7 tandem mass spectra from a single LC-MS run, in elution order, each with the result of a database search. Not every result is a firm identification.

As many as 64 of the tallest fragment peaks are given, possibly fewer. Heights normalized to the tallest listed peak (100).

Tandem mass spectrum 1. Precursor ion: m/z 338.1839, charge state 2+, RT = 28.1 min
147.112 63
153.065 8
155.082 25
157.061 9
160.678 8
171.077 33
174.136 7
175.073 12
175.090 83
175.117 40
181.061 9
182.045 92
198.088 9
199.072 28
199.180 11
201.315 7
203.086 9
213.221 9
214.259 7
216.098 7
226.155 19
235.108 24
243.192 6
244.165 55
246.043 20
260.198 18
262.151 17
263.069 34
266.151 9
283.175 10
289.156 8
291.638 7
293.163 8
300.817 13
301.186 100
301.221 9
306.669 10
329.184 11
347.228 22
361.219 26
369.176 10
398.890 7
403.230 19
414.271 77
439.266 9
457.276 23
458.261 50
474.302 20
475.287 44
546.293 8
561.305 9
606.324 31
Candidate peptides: unknown

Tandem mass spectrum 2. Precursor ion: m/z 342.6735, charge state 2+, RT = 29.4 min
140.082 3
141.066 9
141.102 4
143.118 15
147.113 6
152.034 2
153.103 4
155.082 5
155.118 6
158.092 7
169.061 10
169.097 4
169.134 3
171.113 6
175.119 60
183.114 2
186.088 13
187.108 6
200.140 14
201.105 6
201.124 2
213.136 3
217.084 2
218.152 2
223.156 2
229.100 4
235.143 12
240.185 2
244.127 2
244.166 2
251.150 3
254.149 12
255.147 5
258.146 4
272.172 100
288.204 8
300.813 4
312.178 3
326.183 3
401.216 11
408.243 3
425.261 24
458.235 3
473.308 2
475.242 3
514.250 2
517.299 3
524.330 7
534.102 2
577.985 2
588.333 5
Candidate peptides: no confident match

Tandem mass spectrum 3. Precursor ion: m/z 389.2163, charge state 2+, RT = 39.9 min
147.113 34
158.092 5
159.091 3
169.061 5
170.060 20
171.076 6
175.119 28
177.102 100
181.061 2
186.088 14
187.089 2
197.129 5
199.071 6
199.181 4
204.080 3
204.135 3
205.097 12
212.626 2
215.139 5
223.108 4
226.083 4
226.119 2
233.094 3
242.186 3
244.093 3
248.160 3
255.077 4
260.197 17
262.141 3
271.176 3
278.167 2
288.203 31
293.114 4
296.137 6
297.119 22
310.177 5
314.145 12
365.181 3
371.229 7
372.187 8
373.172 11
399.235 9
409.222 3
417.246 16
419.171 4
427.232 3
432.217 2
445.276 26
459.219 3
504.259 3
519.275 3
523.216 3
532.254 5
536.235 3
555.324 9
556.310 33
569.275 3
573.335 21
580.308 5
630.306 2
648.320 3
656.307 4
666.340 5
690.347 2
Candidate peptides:
#1 GFQGQLK (weak, 50%)
Fragment annotation: 147.11 = y1+ | 158.09 = internal-QG-CO | 177.10 = a2+ | 186.09 = internal-QG | 187.09 = b2-H2O+ | 205.10 = b2+ | 242.19 = y2-H2O+ | 260.20 = y2+ | 314.15 = internal-QGQ | 371.23 = y3-NH3+ | 427.23 = internal-QGQL | 445.28 = y4+ | 556.31 = y5-NH3+ | 573.34 = y5+

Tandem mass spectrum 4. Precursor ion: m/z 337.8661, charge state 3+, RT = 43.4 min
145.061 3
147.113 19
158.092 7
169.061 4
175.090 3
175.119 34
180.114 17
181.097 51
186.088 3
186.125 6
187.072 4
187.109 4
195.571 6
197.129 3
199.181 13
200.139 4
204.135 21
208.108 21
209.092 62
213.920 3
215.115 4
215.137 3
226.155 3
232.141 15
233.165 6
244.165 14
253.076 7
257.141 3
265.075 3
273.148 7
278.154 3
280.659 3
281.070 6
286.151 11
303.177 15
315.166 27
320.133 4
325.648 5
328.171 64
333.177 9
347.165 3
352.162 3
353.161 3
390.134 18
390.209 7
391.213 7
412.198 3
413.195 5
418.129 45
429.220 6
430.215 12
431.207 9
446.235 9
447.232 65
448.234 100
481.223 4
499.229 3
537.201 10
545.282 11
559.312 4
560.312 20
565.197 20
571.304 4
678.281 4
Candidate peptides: unknown

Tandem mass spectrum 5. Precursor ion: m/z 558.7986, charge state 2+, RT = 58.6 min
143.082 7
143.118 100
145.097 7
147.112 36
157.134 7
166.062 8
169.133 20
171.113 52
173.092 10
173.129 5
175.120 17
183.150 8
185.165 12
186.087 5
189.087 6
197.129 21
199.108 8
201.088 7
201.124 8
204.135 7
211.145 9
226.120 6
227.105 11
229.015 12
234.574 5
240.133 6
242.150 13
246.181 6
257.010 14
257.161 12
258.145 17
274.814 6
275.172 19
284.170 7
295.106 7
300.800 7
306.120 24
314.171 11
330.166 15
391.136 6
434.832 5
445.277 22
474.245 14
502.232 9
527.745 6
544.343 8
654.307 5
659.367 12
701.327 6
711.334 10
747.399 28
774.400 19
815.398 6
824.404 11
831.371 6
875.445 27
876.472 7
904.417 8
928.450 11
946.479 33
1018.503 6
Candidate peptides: no peptide assigned

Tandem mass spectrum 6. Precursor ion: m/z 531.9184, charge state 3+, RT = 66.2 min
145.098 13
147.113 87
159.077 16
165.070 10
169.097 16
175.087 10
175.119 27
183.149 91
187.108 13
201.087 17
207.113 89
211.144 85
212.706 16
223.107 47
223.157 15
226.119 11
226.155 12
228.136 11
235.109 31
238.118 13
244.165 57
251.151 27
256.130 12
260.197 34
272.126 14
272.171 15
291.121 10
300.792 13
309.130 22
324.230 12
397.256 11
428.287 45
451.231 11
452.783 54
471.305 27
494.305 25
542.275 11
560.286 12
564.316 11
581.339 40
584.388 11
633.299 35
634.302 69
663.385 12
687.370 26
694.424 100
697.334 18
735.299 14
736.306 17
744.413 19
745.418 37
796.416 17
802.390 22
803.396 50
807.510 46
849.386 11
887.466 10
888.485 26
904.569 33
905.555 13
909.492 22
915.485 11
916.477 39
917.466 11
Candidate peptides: unknown
Some peaks fit a peptide that may have been co-isolated: GTPLISPHIK/2 at m/z 531.82, with 147.11 = y1+ | 159.08 = b2+ | 256.13 = b3+ | 260.20 = y2+ | 397.26 = y3+ | 494.31 = y4+ | 581.34 = y5+ | 694.42 = y6+ | 807.51 = y7+

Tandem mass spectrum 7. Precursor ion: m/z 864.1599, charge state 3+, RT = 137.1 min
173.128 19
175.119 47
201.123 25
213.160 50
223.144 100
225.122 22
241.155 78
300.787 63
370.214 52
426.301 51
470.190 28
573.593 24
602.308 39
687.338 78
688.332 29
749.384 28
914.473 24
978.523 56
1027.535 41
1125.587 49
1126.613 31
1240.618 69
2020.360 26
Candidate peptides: not identified

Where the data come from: Species sampled: Rattus norvegicus. The sample: strain: Sprague-Dawley; material: liver; treatment: none (standard diet alone); dose: 0 mg/kg body weight; medium: standard diet; time: 12 weeks. The digestion used trypsin. Peptides were fragmented with HCD and the spectra were recorded on Q Exactive.